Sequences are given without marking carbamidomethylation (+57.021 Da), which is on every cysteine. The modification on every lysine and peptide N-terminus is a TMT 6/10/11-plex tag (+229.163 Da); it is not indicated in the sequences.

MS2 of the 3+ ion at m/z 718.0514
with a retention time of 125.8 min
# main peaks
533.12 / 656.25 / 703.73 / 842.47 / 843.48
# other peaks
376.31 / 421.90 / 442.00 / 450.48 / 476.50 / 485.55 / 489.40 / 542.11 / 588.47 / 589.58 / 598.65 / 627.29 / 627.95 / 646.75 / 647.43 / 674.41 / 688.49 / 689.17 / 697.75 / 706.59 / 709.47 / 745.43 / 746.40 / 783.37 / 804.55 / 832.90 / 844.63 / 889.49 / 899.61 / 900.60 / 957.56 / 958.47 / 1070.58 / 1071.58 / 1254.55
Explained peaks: y(6) 674.41; y(8) 842.47; y(8)++ 421.90; y(9) 957.56; y(10) 1070.58; b(5)++ 442.00; b(6)++ 485.55; b(7)++ 542.11; b(8)++ 598.65; b(9)++ 656.25; a(3) 588.47; y(7) or b(4) 745.43; y(8) 13C 843.48; y(9) 13C 958.47
Sequence: SIWEHSLLDPAQVQSGR
Posterior probability: 0.90
Could also be: none
Mods: only the fixed ones | Formula: C92[13C]4H151N26[15N]O29 | Precursor mass error: +2.2 ppm | Protein match: ARF GTPase-activating protein GIT1 (GIT1, Q9Y2X7) | Organism: Homo sapiens

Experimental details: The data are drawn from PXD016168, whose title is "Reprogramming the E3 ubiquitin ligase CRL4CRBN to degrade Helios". In terms of species, the sample is from Homo sapiens. Conditions of this sample: run type: fraction series; strain: Jurkat; material: cells; health: T-cell acute lymphoblastic leukemia cell line; time: 4 hours; tmt channels: vehicle (DMSO) x3, ALV1 1 µM, ALV2 1 µM; fraction: 7. The digest was prepared with trypsin. Measured on Orbitrap Fusion Lumos (CID). MS2 resolution: low (0.5 m/z tolerance).